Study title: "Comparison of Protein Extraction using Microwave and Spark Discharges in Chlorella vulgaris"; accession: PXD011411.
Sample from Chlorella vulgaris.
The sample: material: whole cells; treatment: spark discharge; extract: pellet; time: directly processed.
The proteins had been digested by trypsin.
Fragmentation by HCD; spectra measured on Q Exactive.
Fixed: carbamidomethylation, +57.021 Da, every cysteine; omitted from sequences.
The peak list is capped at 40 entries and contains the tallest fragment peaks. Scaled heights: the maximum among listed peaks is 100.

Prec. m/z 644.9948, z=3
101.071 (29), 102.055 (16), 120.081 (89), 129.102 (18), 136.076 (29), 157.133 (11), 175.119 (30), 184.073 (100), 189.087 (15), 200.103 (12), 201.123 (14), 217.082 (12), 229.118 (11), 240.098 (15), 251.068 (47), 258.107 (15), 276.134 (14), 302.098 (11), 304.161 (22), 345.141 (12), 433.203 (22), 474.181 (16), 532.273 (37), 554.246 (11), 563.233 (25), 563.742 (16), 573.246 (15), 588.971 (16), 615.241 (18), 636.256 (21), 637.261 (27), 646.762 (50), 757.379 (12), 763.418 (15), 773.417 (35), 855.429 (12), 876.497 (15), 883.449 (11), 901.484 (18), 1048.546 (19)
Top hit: SEQEVLAQFQQLVEER
Est. probability: 99%
PTMs: none | Molecular formula: C83H133N23O30 | Precursor mass error: +1.9 ppm | Intensity explained: 43% | Bonds covered: 12 of 15 | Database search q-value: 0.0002 | Source protein: Prefoldin subunit 2 (D9Q98_000623, A0A9D4TYG7)
Labelled peaks: 101.07 immonium Q, 102.06 immonium E, 120.08 immonium F, 175.12 y1, 189.09 a2, 217.08 b2, 304.16 y2, 345.14 b3, 433.20 y3, 474.18 b4, 532.27 y4, 573.25 b5, 757.38 b7, 773.42 y6, 901.48 y7, 1048.55 y8